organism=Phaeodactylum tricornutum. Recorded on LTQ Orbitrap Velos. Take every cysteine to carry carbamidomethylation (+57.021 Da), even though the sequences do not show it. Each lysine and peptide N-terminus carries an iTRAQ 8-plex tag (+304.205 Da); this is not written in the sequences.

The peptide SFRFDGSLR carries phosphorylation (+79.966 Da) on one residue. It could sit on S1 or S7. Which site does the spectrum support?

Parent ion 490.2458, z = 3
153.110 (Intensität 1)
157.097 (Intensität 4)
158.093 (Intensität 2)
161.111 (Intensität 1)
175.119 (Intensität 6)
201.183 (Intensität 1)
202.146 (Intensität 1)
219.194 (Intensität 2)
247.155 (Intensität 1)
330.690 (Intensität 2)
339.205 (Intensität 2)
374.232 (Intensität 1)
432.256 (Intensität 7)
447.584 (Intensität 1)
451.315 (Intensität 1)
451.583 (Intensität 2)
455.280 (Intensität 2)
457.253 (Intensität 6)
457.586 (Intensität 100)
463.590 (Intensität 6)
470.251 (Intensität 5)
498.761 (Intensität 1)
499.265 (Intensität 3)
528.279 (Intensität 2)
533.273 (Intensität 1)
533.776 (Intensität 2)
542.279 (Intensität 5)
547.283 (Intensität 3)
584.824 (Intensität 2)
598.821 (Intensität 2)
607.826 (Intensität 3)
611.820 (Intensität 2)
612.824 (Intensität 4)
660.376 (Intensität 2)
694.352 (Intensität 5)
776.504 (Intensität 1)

Assigned site S1: S(+79.97)FRFDGSLR. Modification at S1 explains y4 at 432.256, y5 at 547.283 and y6 at 694.352; modification at S7 does not.

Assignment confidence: high
Fragment ions:
y1 175.12
y4 432.26
y5 547.28
y6 694.35
y8 2+ 499.27
y1-NH3 158.09
b3-H3PO4 2+ 339.21
b5-H3PO4 2+ 470.25
b6-H3PO4 2+ 498.76
b7-H3PO4 2+ 542.28
b8-H3PO4 2+ 598.82
precursor-H3PO4 3+ 457.59